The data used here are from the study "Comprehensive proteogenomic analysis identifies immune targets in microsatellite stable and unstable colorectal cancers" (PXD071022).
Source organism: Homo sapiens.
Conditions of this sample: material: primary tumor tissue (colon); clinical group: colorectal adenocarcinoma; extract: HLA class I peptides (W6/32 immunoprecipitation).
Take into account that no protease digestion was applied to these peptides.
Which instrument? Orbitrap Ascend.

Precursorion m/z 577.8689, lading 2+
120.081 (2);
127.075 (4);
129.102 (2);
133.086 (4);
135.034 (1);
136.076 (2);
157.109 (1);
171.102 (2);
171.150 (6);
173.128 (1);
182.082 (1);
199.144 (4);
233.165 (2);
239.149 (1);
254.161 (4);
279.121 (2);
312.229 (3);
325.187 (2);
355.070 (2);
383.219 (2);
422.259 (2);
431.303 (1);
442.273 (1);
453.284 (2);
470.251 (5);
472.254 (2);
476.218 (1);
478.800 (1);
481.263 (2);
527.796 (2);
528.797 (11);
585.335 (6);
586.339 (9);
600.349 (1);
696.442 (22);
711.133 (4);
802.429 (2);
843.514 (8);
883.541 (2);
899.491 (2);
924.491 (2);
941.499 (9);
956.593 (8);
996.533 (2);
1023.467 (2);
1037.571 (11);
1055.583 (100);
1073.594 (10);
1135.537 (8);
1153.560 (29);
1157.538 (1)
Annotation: 696.442: y6; 843.514: y7; 422.259: y7(2+); 956.593: y8; 478.800: y8(2+); 199.144: b2; 312.229: b3; 129.102: y1-H2O; 171.150: a2; 120.081: imm F
Peptide call: VVLFPVQKPK
Confidence: 90%
Close rivals: none close
Mods: none | Formula: C57H95N13O12 | Mass error: +0.8 ppm | Intensity explained: 18% | Neutral mass: 1153.723 Da | Residues the ladder does not order: P5-K10